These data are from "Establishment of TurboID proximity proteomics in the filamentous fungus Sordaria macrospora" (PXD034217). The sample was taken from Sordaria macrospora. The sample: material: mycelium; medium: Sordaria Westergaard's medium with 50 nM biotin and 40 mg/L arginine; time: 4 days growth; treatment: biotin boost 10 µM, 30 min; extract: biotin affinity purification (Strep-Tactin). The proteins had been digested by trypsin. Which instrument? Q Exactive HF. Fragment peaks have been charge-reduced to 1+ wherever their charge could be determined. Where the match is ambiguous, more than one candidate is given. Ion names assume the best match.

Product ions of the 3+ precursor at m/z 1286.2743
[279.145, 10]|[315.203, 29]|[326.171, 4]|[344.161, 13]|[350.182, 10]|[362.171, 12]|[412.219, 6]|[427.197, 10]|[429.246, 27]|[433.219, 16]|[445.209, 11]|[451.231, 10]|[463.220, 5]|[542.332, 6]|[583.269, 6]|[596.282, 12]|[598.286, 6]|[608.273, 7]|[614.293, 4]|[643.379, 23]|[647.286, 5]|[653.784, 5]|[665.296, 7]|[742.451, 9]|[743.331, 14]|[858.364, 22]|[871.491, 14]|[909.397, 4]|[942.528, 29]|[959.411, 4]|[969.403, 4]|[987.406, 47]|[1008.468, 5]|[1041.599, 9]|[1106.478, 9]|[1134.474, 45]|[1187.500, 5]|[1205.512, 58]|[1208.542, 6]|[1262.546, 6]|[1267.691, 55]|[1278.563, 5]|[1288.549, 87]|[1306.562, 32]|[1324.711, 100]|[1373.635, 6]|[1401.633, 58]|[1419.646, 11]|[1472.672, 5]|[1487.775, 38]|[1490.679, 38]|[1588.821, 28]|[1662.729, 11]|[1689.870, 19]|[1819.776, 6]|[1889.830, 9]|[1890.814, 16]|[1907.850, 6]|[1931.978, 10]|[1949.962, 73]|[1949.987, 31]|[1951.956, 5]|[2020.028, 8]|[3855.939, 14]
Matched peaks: 279.145 (b2), 315.203 (y3), 326.171 (PEV internal), 344.161 (PYT-H2O internal), 350.182 (b3), 362.171 (PYT internal), 412.219 (y4-NH3), 429.246 (y4), 433.219 (b4-H2O), 451.231 (b4), 463.220 (PYTT internal), 542.332 (y5), 596.282 (b5-H2O), 614.293 (b5), 643.379 (y6), 653.784 (b11²⁺), 742.451 (y7), 743.331 (b6), 858.364 (b7), 871.491 (y8), 942.528 (y9), 959.411 (a8), 969.403 (b8-H2O), 987.406 (b8), 1041.599 (y10), 1106.478 (a9), 1134.474 (b9), 1187.500 (b10-H2O), 1205.512 (b10), 1267.691 (y12), 1278.563 (a11), 1288.549 (b11-H2O), 1306.562 (b11), 1324.711 (y13), 1401.633 (b12-H2O), 1419.646 (b12), 1472.672 (b13-H2O), 1487.775 (y14), 1490.679 (b13), 1588.821 (y15), 1662.729 (b15), 1689.870 (y16), 1889.830 (b18-H2O), 1931.978 (y18-H2O), 1949.987 (y18)
Peptide call: (fo)-HIATYEDEFATLAGDSSAPYTTYGPEVAEVTINPAK - tentative, 60%